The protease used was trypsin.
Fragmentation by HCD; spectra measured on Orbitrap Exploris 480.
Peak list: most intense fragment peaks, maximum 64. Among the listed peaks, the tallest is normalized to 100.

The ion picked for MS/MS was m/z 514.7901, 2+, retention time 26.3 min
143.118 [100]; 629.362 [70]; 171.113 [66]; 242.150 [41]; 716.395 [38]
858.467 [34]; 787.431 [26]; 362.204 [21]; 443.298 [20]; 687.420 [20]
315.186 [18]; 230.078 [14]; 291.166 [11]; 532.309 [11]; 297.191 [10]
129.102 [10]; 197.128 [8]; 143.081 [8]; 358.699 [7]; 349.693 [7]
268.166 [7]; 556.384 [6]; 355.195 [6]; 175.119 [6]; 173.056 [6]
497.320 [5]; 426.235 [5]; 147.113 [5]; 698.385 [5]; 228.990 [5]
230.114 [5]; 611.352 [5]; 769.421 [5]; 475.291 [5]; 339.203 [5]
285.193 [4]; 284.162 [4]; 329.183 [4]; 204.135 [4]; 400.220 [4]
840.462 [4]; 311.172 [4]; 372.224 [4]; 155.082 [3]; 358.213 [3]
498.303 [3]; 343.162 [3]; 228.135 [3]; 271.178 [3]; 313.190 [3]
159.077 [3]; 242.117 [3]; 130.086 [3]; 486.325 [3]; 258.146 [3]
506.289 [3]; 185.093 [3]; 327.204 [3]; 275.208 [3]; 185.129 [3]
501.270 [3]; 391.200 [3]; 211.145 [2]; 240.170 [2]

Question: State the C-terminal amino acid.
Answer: Lysine, symbol K.

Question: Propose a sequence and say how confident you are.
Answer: GLAASPGIASGK [99%]

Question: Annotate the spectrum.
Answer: 147.113 is y1+ +K, 204.135 is y2+ +G, 291.166 is y3+ +S, 362.204 is y4+ +A, 475.291 is y5+ +I, 532.309 is y6+ +G, 629.362 is y7+ +P, 315.186 is y7++, 716.395 is y8+ +S, 358.699 is y8++, 787.431 is y9+ +A, 858.467 is y10+ +A, 171.113 is b2+ +GL, 242.150 is b3+ +A, 313.190 is b4+ +A, 400.220 is b5+ +S, 129.102 is y1-H2O+, 130.086 is y1-NH3+, 258.146 is y6-NH3++, 611.352 is y7-H2O+, 698.385 is y8-H2O+, 349.693 is y8-H2O++, 769.421 is y9-H2O+, 840.462 is y10-H2O+, 143.118 is a2+, 285.193 is a4+, 372.224 is a5+, 143.081 is int(AA), 155.082 is int(PG), 159.077 is int(AS), 185.093 is int(SP), 185.129 is int(LA), 230.114 is int(AAS), 268.166 is int(PGI), 329.183 is int(GIAS), 339.203 is int(PGIA), 426.235 is int(PGIAS)

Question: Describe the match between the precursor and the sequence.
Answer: Error in ppm: -0.5 (calculated m/z 514.7904).

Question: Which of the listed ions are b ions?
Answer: b2, b3, b4 and b5.

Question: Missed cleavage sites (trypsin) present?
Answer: None present.